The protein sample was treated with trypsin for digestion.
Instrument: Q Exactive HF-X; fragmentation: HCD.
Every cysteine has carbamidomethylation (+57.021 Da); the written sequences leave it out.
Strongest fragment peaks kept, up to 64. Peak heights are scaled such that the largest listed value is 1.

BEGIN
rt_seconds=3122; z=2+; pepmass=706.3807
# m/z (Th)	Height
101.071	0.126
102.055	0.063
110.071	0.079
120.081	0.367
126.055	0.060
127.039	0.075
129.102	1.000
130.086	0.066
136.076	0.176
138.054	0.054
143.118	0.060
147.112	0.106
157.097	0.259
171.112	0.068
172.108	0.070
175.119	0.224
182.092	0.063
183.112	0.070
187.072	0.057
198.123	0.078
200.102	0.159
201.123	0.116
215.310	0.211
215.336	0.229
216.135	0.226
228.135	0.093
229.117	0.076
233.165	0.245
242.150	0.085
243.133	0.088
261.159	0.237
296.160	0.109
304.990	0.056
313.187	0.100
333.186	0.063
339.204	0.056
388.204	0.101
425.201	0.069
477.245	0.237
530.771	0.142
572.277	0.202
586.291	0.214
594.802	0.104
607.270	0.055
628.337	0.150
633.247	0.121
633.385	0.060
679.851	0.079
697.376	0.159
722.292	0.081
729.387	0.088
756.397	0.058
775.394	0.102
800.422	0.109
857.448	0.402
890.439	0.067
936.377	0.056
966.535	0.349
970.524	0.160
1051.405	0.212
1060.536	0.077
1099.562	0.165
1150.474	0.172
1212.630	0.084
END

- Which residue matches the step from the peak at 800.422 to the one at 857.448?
  The peaks are 57.026 apart, matching glycine (G) with residue mass 57.021.

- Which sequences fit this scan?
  {"QAIELGATPVQER": "very strong, 99%"}

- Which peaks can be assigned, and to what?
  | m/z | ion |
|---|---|
| 101.07 | a1 |
| 102.06 | imm E |
| 172.11 | a2 |
| 175.12 | y1 |
| 182.09 | b2-H2O |
| 200.10 | b2 |
| 242.15 | int LGA |
| 296.16 | b3-NH3 |
| 313.19 | b3 |
| 425.20 | b4-NH3 |
| 628.34 | y5 |
| 697.38 | parent-H2O 2+ |
| 729.39 | y6 |
| 800.42 | y7 |
| 857.45 | y8 |
| 970.52 | y9 |
| 1099.56 | y10 |